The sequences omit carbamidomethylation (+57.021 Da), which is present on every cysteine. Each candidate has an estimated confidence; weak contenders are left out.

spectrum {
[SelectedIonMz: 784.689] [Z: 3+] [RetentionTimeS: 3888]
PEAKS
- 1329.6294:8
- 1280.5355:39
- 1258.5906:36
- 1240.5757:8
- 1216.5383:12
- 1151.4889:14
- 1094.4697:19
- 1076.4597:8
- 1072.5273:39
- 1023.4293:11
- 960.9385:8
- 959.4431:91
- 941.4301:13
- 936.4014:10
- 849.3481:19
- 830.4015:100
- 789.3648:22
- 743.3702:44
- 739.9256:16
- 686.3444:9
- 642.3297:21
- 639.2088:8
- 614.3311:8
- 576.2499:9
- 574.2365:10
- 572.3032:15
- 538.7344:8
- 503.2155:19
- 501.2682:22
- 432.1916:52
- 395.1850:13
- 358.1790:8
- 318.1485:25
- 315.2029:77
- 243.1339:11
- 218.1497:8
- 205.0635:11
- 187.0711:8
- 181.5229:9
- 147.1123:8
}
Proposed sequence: none found
Measured neutral mass: 2351.045 Da

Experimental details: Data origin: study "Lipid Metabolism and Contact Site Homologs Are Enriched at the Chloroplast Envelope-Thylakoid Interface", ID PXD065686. The sample was prepared from Lathyrus oleraceus. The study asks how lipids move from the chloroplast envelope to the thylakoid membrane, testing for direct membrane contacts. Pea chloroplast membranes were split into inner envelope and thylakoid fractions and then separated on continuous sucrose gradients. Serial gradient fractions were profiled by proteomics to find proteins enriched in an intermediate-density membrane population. Recorded for this sample: material: chloroplast membrane fraction; extract: sucrose gradient membrane fraction, in-gel tryptic digest. The proteins underwent trypsin digestion. MS/MS acquired on Orbitrap Eclipse.